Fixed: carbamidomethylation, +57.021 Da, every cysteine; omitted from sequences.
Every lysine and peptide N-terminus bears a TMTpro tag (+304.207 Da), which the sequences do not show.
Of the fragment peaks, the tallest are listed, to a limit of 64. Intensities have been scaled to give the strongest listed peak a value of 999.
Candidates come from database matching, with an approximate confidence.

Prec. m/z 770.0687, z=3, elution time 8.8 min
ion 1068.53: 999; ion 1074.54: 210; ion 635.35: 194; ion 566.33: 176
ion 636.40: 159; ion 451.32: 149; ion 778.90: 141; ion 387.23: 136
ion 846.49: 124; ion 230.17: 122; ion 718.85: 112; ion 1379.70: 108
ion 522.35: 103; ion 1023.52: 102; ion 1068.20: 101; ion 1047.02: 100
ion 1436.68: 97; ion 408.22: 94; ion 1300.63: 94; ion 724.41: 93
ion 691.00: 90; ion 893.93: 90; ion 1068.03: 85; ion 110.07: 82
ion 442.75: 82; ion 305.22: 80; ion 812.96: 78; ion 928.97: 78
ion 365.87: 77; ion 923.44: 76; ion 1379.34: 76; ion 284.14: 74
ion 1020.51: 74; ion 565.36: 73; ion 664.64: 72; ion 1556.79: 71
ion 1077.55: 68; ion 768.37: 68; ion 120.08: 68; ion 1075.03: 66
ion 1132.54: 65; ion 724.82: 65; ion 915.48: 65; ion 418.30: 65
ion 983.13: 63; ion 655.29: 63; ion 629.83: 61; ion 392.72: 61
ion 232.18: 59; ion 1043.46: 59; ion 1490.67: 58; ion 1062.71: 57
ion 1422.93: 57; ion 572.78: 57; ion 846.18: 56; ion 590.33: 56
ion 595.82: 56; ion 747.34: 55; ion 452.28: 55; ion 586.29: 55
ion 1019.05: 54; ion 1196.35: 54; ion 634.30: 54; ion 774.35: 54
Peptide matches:
- FNWYVDGVEVHNAK + a sodium ion in place of a proton (+21.982 Da) (site open), 90%
Identified fragments:
ion 1068.53: 999 <unassigned>; ion 1074.54: 210 <unassigned>; ion 635.35: 194 <unassigned>; ion 566.33: 176 <b2>
ion 636.40: 159 <y3>; ion 451.32: 149 <y1>; ion 778.90: 141 <y11++>; ion 387.23: 136 <y4++>
ion 846.49: 124 <unassigned>; ion 230.17: 122 <unassigned>; ion 718.85: 112 <unassigned>; ion 1379.70: 108 <unassigned>
ion 522.35: 103 <y2>; ion 1023.52: 102 <unassigned>; ion 1068.20: 101 <unassigned>; ion 1047.02: 100 <unassigned>
ion 1436.68: 97 <b9>; ion 408.22: 94 <unassigned>; ion 1300.63: 94 <unassigned>; ion 724.41: 93 <a3>
ion 691.00: 90 <unassigned>; ion 893.93: 90 <b12++>; ion 1068.03: 85 <unassigned>; ion 110.07: 82 <immonium H>
ion 442.75: 82 <unassigned>; ion 305.22: 80 <unassigned>; ion 812.96: 78 <unassigned>; ion 928.97: 78 <y13++>
ion 365.87: 77 <unassigned>; ion 923.44: 76 <unassigned>; ion 1379.34: 76 <unassigned>; ion 284.14: 74 <unassigned>
ion 1020.51: 74 <unassigned>; ion 565.36: 73 <unassigned>; ion 664.64: 72 <unassigned>; ion 1556.79: 71 <y11>
ion 1077.55: 68 <unassigned>; ion 768.37: 68 <unassigned>; ion 120.08: 68 <immonium F>; ion 1075.03: 66 <unassigned>
ion 1132.54: 65 <unassigned>; ion 724.82: 65 <unassigned>; ion 915.48: 65 <b4>; ion 418.30: 65 <unassigned>
ion 983.13: 63 <unassigned>; ion 655.29: 63 <unassigned>; ion 629.83: 61 <unassigned>; ion 392.72: 61 <unassigned>
ion 232.18: 59 <unassigned>; ion 1043.46: 59 <unassigned>; ion 1490.67: 58 <unassigned>; ion 1062.71: 57 <unassigned>
ion 1422.93: 57 <unassigned>; ion 572.78: 57 <unassigned>; ion 846.18: 56 <unassigned>; ion 590.33: 56 <y8++>
ion 595.82: 56 <unassigned>; ion 747.34: 55 <unassigned>; ion 452.28: 55 <b1>; ion 586.29: 55 <unassigned>
ion 1019.05: 54 <unassigned>; ion 1196.35: 54 <unassigned>; ion 634.30: 54 <unassigned>; ion 774.35: 54 <unassigned>

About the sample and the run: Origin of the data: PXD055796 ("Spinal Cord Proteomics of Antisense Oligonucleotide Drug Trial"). The biological source of the sample is Homo sapiens. Conditions of this sample: run type: fraction series; material: spinal cord tissue; extract: high-pH reversed-phase peptide fraction; fraction: 05. Peptides were generated by digestion with trypsin. Which instrument and fragmentation? Orbitrap Astral and HCD.